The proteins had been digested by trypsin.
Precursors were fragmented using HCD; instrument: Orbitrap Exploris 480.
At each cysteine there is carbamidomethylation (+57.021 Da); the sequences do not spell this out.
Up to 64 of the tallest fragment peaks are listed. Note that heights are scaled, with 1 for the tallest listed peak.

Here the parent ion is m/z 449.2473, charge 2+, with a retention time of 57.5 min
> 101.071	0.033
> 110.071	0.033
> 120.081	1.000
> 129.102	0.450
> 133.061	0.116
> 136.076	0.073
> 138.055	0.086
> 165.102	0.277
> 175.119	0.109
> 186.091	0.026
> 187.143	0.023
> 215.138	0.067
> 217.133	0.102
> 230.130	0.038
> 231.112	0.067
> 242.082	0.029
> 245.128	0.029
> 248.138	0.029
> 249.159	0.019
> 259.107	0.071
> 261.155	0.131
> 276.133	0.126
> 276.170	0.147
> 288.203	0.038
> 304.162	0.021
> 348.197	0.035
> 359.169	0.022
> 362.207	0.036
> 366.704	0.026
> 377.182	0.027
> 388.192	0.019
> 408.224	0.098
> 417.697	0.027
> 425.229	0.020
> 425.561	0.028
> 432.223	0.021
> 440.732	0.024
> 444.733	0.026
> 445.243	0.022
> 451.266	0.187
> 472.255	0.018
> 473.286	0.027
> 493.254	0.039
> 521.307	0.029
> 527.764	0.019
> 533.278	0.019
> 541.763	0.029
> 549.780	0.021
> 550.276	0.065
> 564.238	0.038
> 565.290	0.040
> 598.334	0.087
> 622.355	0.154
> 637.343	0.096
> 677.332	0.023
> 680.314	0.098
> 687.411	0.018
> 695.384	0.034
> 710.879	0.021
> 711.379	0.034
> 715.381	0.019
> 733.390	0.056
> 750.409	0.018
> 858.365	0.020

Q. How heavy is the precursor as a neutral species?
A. By the relation M = (m/z − 1.00728) × 2, M is 896.480 Da.

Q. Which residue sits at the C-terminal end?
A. N, that is, asparagine.

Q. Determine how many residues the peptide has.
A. 7 amino acid residues.

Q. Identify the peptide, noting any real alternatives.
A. FQTLFKN (prob. 0.99)

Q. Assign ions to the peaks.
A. 101.071 = imm. Q; 120.081 = imm. F; 133.061 = y1; 187.143 = int TL-CO; 215.138 = int TL; 248.138 = a2; 259.107 = b2-NH3; 261.155 = y2; 276.133 = b2; 276.170 = int FK; 359.169 = b3-H2O; 362.207 = int TLF; 366.704 = y6-H2O^2; 377.182 = b3; 408.224 = y3; 440.732 = parent-NH3^2; 472.255 = b4-H2O; 521.307 = y4; 622.355 = y5; 733.390 = y6-NH3; 750.409 = y6

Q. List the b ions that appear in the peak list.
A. b2 and b3.

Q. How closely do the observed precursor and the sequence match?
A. +4.9 ppm, based on a calculated m/z of 449.2451.